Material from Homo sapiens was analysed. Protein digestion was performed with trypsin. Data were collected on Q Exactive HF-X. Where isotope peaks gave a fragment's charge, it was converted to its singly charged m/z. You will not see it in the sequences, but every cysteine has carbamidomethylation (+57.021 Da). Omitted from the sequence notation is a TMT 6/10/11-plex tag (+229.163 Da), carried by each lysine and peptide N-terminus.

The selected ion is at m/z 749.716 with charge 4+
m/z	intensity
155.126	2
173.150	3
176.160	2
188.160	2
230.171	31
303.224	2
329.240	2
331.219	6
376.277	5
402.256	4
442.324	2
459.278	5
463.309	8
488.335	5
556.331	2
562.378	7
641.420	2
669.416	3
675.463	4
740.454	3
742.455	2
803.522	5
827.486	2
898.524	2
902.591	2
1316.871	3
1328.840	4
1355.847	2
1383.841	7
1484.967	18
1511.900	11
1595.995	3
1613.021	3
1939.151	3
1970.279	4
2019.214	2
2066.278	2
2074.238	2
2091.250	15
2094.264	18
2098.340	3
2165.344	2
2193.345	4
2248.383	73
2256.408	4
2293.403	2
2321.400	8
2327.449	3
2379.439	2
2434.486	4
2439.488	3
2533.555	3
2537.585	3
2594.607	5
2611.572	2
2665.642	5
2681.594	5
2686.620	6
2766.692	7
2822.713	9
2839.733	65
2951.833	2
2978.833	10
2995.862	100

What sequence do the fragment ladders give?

Charge 4+ and m/z 749.716 put the neutral mass of the precursor at 2994.835 Da.

Start at 19.018 (water plus a proton) and follow the y series from the C-terminus:
y1 376.277: +357.259 = K(+229.16)
y2 463.309: +87.032 = S
y3 562.378: +99.069 = V
y4 675.463: +113.085 = L/I
y5 803.522: +128.059 = Q
y6 902.591: +99.069 = V
y8 1316.871: +414.280 = tentatively G + K(+229.16), order unknown
y10 1484.967: +168.096 = tentatively A + P, order unknown
y11 1613.021: +128.054 = Q
y12 1970.279: +357.258 = K(+229.16)
y13 2098.340: +128.061 = Q
y15 2256.408: +158.068 = tentatively A + S, or G + T, order unknown
y16 2327.449: +71.041 = A
y18 2537.585: +210.136 = tentatively L/I + P, order unknown
y19 2594.607: +57.022 = G
y20 2665.642: +71.035 = A
Intact peptide (MH+) less the final y ion: 330.20 = T with the terminal +229.16

We read the b series from the N-terminus, starting from a proton (1.007):
b1 331.219: +330.212 = T with the terminal +229.16
b2 402.256: +71.037 = A
b3 459.278: +57.022 = G
b4 556.331: +97.053 = P
b5 669.416: +113.085 = L/I
b6 740.454: +71.038 = A
b7 827.486: +87.032 = S
b8 898.524: +71.038 = A
b10 1383.841: +485.317 = tentatively K(+229.16) + Q, order unknown
b11 1511.900: +128.059 = Q
b(n) 2094.264: +582.364 = a gap (residues unknown)
b(n) 2193.345: +99.081 = V
b(n) 2321.400: +128.055 = Q
b(n) 2434.486: +113.086 = L/I
b(n) 2533.555: +99.069 = V
Interval from the last b ion to the full peptide (MH+ less H2O): 444.28 = tentatively K(+229.16) + S, order unknown

That gives TAGPLASAQKQ(168.096 Da)(414.280 Da)VQLVSK; these steps do not settle the rest. L = Leu or Ile.

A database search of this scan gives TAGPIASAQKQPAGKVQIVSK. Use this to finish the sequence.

The gap of 168.096 is PA, calculated 168.090.
The gap of 414.280 is GK[+229.1629], calculated 414.279.
Peptide mass: 2994.837 Da (calculated).

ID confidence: 99%
Peak labels: whole tag at 230.171, a1 at 303.224, b1 at 331.219, y1 at 376.277, b2 at 402.256, b3 at 459.278, y2 at 463.309, b4 at 556.331, y3 at 562.378, a5 at 641.420, b5 at 669.416, y4 at 675.463, b6 at 740.454, y5 at 803.522, b7 at 827.486, b8 at 898.524, y6 at 902.591, y8 at 1316.871, a10 at 1355.847, b10 at 1383.841, y10 at 1484.967, b11 at 1511.900, y11-17 at 1595.995, y11 at 1613.021, y12 at 1970.279, a15 at 2066.278, b15 at 2094.264, y13 at 2098.340, a16 at 2165.344, b16 at 2193.345, y15 at 2256.408, a17 at 2293.403, b17 at 2321.400, y16 at 2327.449, b18 at 2434.486, b19 at 2533.555, y18 at 2537.585, y19 at 2594.607, y20 at 2665.642, precursor at 2995.862